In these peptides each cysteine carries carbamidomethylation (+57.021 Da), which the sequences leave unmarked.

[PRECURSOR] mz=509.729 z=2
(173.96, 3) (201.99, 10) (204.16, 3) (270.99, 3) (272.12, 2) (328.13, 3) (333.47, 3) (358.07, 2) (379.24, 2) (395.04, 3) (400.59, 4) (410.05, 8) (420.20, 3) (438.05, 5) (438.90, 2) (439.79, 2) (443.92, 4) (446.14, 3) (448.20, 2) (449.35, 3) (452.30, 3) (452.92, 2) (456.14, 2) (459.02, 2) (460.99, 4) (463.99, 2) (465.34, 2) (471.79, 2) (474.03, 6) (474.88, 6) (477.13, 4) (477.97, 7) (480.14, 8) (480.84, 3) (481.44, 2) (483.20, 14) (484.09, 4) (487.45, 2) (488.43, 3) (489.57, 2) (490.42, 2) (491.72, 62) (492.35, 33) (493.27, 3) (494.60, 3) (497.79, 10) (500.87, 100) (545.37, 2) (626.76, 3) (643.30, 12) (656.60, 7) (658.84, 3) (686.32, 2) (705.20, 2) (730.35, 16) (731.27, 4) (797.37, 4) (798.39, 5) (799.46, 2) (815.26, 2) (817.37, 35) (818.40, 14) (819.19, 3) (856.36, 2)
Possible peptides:
* NSSSYFEGK 99%
PTMs: none
Monoisotopic mass: 1017.4403 Da
Matched intensity: 44%
Bonds covered: 6 of 8
Protein match: threonine--tRNA ligase (Tb05.28F8.150, Q57W54)
Residues: 249-257
Species: Trypanosoma brucei
Fragment annotation: b2 (201.99) | y2 (204.16) | b4-18 (358.07) | y4 (480.14) | precursor-18^2+ (500.87) | y5 (643.30) | b6 (686.32) | y6 (730.35) | y6 M+1 (731.27) | b7-18 (797.37) | b7 (815.26) | y7 (817.37) | y7 M+1 (818.40)

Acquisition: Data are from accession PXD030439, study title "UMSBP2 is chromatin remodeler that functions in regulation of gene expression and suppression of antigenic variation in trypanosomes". Derived from Trypanosoma brucei. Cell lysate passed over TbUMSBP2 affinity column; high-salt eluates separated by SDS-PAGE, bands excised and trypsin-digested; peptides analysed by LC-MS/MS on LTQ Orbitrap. The protease used was trypsin. The instrument was LTQ Orbitrap, and the fragmentation method was CID. Fragments were measured at unit resolution, so match them within 0.5 m/z.